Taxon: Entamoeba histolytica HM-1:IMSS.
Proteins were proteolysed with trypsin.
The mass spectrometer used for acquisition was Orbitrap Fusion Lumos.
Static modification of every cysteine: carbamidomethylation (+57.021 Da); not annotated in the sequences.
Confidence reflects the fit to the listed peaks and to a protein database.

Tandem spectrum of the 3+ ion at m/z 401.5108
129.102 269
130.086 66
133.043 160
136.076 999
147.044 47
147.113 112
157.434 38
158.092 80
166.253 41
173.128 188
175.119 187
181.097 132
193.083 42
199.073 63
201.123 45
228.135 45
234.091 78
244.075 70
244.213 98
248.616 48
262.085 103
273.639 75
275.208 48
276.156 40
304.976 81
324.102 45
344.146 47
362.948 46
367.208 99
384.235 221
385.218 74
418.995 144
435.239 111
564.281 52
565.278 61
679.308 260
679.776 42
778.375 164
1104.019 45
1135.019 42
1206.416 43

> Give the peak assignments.
147.113 = y(1) +K; 275.208 = y(2) +K; 435.239 = y(3) +C; 564.281 = y(4) +E; 679.308 = y(5) +D; 778.375 = y(6) +V; 324.102 = b(2) +YC; 129.102 = y(1)-H2O; 130.086 = y(1)-NH3; 273.639 = y(4)-H2O 2+; 173.128 = internal TV-CO; 201.123 = internal TV; 234.091 = internal CT-CO; 244.075 = internal CT-H2O; 262.085 = internal CT; 344.146 = internal VDE; 133.043 = imm(C(cam)); 136.076 = imm(Y)

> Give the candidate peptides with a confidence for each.
YCTVDECKK (confidence 0.99)